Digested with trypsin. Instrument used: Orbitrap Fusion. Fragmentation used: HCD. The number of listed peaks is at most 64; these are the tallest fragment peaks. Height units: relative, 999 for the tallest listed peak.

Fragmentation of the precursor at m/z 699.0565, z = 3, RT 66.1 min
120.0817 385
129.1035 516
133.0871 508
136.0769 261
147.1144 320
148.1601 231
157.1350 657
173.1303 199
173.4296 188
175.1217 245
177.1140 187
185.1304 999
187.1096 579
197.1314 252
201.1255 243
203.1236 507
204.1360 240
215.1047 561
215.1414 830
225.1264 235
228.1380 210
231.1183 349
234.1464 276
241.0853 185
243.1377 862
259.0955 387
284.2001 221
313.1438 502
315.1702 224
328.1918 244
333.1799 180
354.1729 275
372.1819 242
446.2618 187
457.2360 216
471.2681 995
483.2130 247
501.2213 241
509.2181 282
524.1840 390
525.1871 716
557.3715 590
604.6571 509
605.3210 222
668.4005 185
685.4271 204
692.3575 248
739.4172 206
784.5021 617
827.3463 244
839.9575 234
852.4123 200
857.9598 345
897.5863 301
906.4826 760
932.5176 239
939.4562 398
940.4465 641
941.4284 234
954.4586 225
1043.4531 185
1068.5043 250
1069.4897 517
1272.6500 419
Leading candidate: ALVPSINKPVEDTVEGLDAK - probable, 90%
Chemical formula: C92H155N23O32
Calculated monoisotopic mass: 2094.1208 Da
Precursor mass error: +12.8 ppm
Intensity explained: 25%
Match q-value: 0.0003
Precursor neutral mass: 2094.148 Da
Order taken from the database: A1-L2, S5-K8, P9-G16, D18-A19
Fragment ions: 129.1035 = y(1)-H2O; 147.1144 = y(1); 157.1350 = a(2); 185.1304 = b(2); 201.1255 = y(2)-NH3; 284.2001 = b(3); 315.1702 = y(3)-H2O; 333.1799 = y(3); 446.2618 = y(4); 604.6571 = y(17)³⁺; 692.3575 = y(13)-NH3²⁺; 857.9598 = y(16)²⁺; 906.4826 = y(17)²⁺; 1272.6500 = y(12)